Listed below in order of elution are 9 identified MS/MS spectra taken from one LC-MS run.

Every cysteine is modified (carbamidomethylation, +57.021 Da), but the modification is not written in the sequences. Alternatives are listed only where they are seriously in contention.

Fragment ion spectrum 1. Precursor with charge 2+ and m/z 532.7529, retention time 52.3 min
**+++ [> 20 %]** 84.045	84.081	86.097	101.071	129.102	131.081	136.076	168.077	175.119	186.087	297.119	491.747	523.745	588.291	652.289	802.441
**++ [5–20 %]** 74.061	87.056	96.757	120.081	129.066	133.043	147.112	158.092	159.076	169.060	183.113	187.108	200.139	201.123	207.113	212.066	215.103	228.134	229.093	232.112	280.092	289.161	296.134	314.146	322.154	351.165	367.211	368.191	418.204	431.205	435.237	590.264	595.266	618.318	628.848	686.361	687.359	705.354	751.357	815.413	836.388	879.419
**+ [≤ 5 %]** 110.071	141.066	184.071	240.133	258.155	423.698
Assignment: QGQVGCLM[+15.9949]R
Estimated probability: 99%
Cleavages seen: 7 of 8 | Measured neutral mass: 1063.491 Da
Peak identities: 84.045 [imm Q-NH3], 86.097 [imm L/I], 101.071 [a1], 133.043 [imm C(cam)], 158.092 [a2], 168.077 [b2-H2O], 169.060 [b2-NH3], 175.119 [y1], 186.087 [b2], 200.139 [internal-QV-CO], 228.134 [internal-QV], 258.155 [y2-CH4SO], 296.134 [b3-H2O], 297.119 [b3-NH3], 314.146 [b3], 322.154 [y2], 435.237 [y3], 523.745 [precursor-H2O++], 588.291 [y5-CH4SO], 595.266 [y4], 652.289 [y5], 687.359 [y6-CH4SO], 751.357 [y6], 815.413 [y7-CH4SO], 879.419 [y7]

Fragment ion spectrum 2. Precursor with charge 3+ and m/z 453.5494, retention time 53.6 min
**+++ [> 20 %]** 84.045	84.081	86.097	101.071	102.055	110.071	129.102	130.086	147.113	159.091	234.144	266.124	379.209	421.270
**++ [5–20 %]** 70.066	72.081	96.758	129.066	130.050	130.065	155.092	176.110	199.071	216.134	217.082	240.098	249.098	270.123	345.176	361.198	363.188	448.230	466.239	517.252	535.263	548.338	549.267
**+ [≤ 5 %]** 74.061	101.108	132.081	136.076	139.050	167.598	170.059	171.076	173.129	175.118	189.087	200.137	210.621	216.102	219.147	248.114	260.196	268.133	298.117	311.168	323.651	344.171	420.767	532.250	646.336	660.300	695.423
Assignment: HQLSSEQWESK
Estimated probability: 99%
Cleavages seen: 7 of 10 | Measured neutral mass: 1357.626 Da
Peak identities: 74.061 [y1++], 84.045 [imm E-H2O], 84.081 [imm K-NH3], 86.097 [imm L/I], 101.071 [imm Q], 101.108 [imm K], 102.055 [imm E], 110.071 [imm H], 129.102 [y1-H2O], 130.086 [y1-NH3], 147.113 [y1], 159.091 [imm W], 189.087 [internal-SE-CO], 199.071 [internal-SE-H2O], 216.134 [y2-H2O], 217.082 [internal-SE], 234.144 [y2], 248.114 [b2-H2O], 249.098 [b2-NH3], 266.124 [b2], 268.133 [b5-H2O++], 345.176 [y3-H2O], 361.198 [b3-H2O], 363.188 [y3], 379.209 [b3], 448.230 [b4-H2O], 466.239 [b4], 535.263 [b5-H2O], 549.267 [y4], 660.300 [y5-NH3]

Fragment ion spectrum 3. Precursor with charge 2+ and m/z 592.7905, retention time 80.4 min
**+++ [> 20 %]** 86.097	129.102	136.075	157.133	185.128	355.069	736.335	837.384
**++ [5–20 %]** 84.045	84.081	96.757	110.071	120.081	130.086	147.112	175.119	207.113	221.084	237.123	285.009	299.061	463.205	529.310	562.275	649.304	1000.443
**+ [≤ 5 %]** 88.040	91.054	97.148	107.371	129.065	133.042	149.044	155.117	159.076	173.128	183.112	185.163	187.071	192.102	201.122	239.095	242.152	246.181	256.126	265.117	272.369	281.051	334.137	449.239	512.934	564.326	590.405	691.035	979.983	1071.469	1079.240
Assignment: LAYTSSVCGAR
Estimated probability: 99%
Cleavages seen: 8 of 10 | Measured neutral mass: 1183.566 Da
Peak identities: 86.097 [imm L/I], 129.065 [internal-GA], 133.042 [imm C(cam)], 136.075 [imm Y], 157.133 [a2], 175.119 [y1], 185.128 [b2], 237.123 [internal-YT-CO], 265.117 [internal-YT], 449.239 [b4], 463.205 [y4], 562.275 [y5], 649.304 [y6], 736.335 [y7], 837.384 [y8], 1000.443 [y9], 1071.469 [y10]

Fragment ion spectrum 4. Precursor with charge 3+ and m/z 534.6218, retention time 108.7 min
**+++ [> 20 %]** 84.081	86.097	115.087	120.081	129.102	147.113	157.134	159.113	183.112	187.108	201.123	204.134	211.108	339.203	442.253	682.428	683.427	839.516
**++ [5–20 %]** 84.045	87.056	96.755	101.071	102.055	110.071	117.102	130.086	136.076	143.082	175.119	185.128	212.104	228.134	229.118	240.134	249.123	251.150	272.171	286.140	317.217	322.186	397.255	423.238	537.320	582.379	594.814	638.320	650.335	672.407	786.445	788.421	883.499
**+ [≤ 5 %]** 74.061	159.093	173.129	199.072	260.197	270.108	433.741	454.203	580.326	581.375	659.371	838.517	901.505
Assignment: SVVQDTALEQEVKR
Estimated probability: 90%
Cleavages seen: 6 of 13 | Measured neutral mass: 1600.844 Da
Peak identities: 74.061 [imm T], 84.045 [imm E-H2O], 84.081 [imm K-NH3], 86.097 [imm L/I], 101.071 [imm Q], 102.055 [imm E], 159.113 [a2], 175.119 [y1], 187.108 [b2], 442.253 [y7-H2O++], 594.814 [y10++], 650.335 [y11-NH3++], 659.371 [y5], 788.421 [y6], 883.499 [y7-H2O], 901.505 [y7]
Apparently also in the isolation window: AIPNNQLLGK, 2+, precursor 534.31. Ions: 147.113 [y1], 185.128 [b2], 204.134 [y2], 317.217 [y3], 638.320 [b6], 672.407 [y6], 786.445 [y7]

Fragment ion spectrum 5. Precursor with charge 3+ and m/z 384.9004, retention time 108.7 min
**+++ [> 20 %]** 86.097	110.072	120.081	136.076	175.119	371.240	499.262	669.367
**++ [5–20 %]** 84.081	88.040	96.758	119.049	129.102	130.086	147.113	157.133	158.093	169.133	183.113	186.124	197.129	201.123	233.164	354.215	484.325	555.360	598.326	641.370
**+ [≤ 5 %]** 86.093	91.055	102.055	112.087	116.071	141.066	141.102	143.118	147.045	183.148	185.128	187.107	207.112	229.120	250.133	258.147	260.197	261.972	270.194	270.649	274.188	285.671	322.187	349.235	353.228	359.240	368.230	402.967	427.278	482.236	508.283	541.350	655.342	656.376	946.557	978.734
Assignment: RLNDVAIPVR
Estimated probability: 99%
Cleavages seen: 7 of 9 | Measured neutral mass: 1151.679 Da
Peak identities: 86.097 [imm L/I], 88.040 [imm D], 112.087 [imm R-NH3], 157.133 [internal-AI-CO], 158.093 [y1-NH3], 169.133 [internal-PV-CO], 175.119 [y1], 185.128 [internal-AI], 186.124 [y3++], 197.129 [internal-PV], 250.133 [b4++], 270.194 [b2], 274.188 [y2], 353.228 [y3-H2O], 354.215 [y3-NH3], 371.240 [y3], 482.236 [b4-NH3], 484.325 [y4], 499.262 [b4], 555.360 [y5], 598.326 [b5], 641.370 [a6], 669.367 [b6]

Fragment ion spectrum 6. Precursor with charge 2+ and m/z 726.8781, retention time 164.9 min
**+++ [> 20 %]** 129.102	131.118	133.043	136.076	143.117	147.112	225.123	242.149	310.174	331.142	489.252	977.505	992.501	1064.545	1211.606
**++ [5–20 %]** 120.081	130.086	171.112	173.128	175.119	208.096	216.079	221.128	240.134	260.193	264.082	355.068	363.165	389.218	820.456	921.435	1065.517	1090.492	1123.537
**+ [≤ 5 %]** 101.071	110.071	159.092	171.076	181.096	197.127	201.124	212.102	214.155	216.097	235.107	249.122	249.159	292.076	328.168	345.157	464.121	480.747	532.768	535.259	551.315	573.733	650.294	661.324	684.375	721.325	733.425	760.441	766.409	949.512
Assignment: IQFSPNTNYQIK
Estimated probability: 99%
Cleavages seen: 8 of 11 | Measured neutral mass: 1451.742 Da
Peak identities: 101.071 [imm Q], 120.081 [imm F], 129.102 [y1-H2O], 130.086 [y1-NH3], 136.076 [imm Y], 147.112 [y1], 212.102 [internal-PN], 214.155 [a2], 216.097 [internal-NT], 225.123 [b2-NH3], 235.107 [internal-FS], 242.149 [b2], 260.193 [y2], 345.157 [internal-QFS-H2O], 363.165 [internal-QFS], 389.218 [b3], 480.747 [y8-NH3++], 489.252 [y8++], 532.768 [y9++], 551.315 [y4], 661.324 [y11-H2O++], 766.409 [y6], 977.505 [y8], 1064.545 [y9], 1065.517 [b9], 1211.606 [y10]
Apparently also in the isolation window: GICMGDSGGPLVYK, 2+, precursor 727.34. Ions: 171.112 [b2], 310.174 [y2], 331.142 [b3], 733.425 [y7], 820.456 [y8], 992.501 [y10], 1123.537 [y11]

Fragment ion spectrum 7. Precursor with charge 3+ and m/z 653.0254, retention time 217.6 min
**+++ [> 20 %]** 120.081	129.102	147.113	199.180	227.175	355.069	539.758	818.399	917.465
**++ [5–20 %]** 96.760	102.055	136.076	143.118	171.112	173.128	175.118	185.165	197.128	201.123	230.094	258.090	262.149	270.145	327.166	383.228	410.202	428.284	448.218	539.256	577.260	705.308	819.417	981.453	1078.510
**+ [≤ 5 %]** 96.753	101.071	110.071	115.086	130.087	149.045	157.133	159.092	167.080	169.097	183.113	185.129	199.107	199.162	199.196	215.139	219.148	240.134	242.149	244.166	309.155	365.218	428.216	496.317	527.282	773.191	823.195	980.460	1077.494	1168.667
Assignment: IISSIPTQTVVLQEGESR
Estimated probability: 90%
Cleavages seen: 8 of 17 | Measured neutral mass: 1956.054 Da
Peak identities: 101.071 [imm Q], 102.055 [imm E], 175.118 [y1], 199.180 [a2], 227.175 [b2], 262.149 [y2], 309.155 [internal-PTQ-H2O], 327.166 [internal-PTQ], 383.228 [b4-H2O], 428.216 [internal-PTQT], 448.218 [y4], 496.317 [b5-H2O], 527.282 [internal-PTQTV], 577.260 [y5], 705.308 [y6], 818.399 [y7], 917.465 [y8]

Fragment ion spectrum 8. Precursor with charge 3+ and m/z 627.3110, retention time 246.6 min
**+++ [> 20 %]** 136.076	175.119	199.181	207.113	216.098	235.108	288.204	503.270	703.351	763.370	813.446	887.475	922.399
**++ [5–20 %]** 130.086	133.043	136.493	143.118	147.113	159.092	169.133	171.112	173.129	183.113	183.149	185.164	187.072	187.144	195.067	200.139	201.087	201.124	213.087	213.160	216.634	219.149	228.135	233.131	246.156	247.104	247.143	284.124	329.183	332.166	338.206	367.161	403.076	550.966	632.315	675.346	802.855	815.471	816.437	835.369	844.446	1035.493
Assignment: AYIPDATLLSCDSANIR
Estimated probability: 90%
Cleavages seen: 7 of 16 | Measured neutral mass: 1878.911 Da
Peak identities: 133.043 [imm C(cam)], 136.076 [imm Y], 175.119 [y1], 207.113 [a2], 235.108 [b2], 284.124 [internal-PDA], 288.204 [y2], 675.346 [y6], 835.369 [y7], 922.399 [y8], 1035.493 [y9]

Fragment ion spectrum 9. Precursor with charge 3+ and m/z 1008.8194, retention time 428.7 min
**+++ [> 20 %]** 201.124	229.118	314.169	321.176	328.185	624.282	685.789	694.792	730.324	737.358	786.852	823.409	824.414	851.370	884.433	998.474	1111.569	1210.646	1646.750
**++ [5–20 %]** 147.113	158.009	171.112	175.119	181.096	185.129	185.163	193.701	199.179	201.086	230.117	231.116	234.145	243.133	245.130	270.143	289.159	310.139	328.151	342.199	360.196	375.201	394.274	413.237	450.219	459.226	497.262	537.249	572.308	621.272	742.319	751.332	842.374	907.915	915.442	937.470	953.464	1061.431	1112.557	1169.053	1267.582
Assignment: GLHFM[+15.9949]QEDSPTEIAELVINFLSSESSK
Estimated probability: 99%
Cleavages seen: 18 of 26 | Measured neutral mass: 3023.436 Da
Peak identities: 147.113 [y1], 171.112 [b2], 185.129 [internal-IA], 201.086 [internal-AE], 201.124 [internal-LS], 234.145 [y2], 243.133 [internal-EI], 310.139 [internal-PTE-H2O], 314.169 [internal-EIA], 321.176 [y3], 328.151 [internal-PTE], 342.199 [internal-ELV], 375.201 [internal-INF], 413.237 [internal-AELV], 450.219 [y4], 537.249 [y5], 621.272 [b11-H2O++], 624.282 [y6], 685.789 [b12-H2O++], 694.792 [b12++], 730.324 [b6], 737.358 [y7], 742.319 [b13-H2O++], 751.332 [b13++], 786.852 [b14++], 842.374 [b15-H2O++], 851.370 [b15++], 884.433 [y8], 907.915 [b16++], 998.474 [y9], 1061.431 [b9], 1111.569 [y10]
Apparently also in the isolation window: DLVMLLYETALLSSGFSLDEPQTHANR, 3+, precursor 1007.51. Ions: 175.119 [y1], 229.118 [b2], 289.159 [y2], 328.185 [b3], 360.196 [y3], 459.226 [b4], 572.308 [b5], 823.409 [y7]

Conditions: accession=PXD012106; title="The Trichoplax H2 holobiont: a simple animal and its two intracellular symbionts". Sample origin: Trichoplax sp. H2. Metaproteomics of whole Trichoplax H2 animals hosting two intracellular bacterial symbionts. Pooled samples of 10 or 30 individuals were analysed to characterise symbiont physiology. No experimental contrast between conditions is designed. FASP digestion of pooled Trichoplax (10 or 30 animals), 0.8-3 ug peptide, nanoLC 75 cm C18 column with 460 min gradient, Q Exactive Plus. Sample details: material: whole animals. Digestion was done with trypsin. Precursors were fragmented using HCD.